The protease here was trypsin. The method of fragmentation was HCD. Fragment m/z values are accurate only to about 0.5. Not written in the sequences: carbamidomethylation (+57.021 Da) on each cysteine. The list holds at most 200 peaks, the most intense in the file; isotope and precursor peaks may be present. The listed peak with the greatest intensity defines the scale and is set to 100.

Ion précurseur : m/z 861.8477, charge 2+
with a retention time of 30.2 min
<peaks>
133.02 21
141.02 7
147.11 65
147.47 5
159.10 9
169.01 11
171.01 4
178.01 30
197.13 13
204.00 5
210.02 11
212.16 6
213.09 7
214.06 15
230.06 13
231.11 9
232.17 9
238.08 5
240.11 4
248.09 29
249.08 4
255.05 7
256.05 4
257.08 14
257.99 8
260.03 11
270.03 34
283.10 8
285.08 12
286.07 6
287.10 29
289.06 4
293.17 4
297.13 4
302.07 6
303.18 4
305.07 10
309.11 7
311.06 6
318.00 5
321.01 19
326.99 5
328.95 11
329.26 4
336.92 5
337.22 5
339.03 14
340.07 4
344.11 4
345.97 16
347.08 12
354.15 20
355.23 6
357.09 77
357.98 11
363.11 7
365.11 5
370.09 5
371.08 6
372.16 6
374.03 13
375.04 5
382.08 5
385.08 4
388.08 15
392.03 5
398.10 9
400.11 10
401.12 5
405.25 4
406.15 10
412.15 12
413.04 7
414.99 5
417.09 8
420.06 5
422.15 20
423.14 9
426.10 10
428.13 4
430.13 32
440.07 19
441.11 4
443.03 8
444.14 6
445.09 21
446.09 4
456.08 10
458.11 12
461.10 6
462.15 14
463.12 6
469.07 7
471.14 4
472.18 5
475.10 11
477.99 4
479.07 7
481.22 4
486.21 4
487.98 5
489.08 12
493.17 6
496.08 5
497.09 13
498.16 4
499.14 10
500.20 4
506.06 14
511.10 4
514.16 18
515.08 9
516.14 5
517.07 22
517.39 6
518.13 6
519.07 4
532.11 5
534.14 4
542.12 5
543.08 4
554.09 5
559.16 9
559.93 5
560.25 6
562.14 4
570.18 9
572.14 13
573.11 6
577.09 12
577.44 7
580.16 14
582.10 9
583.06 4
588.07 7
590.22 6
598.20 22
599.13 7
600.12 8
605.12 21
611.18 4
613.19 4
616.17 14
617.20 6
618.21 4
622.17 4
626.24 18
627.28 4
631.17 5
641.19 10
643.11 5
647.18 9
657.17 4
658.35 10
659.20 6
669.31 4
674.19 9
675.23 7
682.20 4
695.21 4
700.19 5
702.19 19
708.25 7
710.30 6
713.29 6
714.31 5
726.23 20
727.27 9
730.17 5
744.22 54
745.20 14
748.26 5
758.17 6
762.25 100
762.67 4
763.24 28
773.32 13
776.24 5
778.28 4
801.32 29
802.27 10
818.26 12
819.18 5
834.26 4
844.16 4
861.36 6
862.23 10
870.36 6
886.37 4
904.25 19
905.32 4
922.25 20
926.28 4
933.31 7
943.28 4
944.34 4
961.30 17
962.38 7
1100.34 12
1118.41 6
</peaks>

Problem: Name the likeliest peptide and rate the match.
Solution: VGGACCPVCPGDSTGTQ
Assignment confidence: 0.99

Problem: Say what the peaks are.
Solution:
y1	147.11
b3	214.06
y2-H2O	230.06
y2	248.09
a4	257.08
b4	285.08
y3-H2O	287.10
y3	305.07
y4-H2O	388.08
y4	406.15
a5	417.09
b5	445.09
b5 M+1	446.09
y5-H2O	475.10
y5	493.17
y6-H2O	590.22
b6	605.12
y7-H2O	647.18
a7	674.19
b7	702.19
y8	762.25
b8	801.32
b8 M+1	802.27
y9-H2O	904.25
y9	922.25
b9-H2O	943.28
b9	961.30
b9 M+1	962.38
y11	1118.41

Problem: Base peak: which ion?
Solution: Peak m/z 762.25 -> y8: the last 8 residues (PGDSTGTQ), charge 1+.

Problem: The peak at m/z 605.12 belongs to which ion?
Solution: The peak at m/z 605.12 belongs to b6, i.e. the first 6 residues (VGGACC), charge 1+.